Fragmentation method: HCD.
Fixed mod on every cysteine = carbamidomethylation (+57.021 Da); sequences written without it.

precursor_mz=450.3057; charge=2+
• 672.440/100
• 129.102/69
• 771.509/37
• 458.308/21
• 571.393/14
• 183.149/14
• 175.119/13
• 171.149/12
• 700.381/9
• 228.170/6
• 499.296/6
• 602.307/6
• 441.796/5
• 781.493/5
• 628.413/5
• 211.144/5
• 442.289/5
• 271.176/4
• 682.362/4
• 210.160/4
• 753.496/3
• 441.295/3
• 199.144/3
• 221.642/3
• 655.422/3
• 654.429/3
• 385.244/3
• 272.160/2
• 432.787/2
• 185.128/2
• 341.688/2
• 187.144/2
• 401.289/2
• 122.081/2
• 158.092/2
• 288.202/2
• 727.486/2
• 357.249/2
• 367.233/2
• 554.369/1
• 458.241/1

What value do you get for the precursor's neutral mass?
Take the m/z, subtract 1.00728, multiply what remains by 2, and you get 898.597 Da.

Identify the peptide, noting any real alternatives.
KVTLGLIR (prob. 99%)

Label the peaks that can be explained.
158.092 y1-NH3, 175.119 y1, 210.160 b2-H2O, 211.144 b2-NH3, 228.170 b2, 271.176 y2-NH3, 272.160 int TLG, 288.202 y2, 385.244 int TLGL, 401.289 y3, 441.796 precursor-NH3++, 458.308 y4, 554.369 y5-NH3, 571.393 y5, 654.429 y6-H2O, 672.440 y6, 753.496 y7-H2O, 771.509 y7

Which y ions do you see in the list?
y1, y2, y3, y4, y5, y6 and y7.

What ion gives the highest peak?
Peak m/z 672.440 -> y6: the last 6 residues (TLGLIR), charge 1+.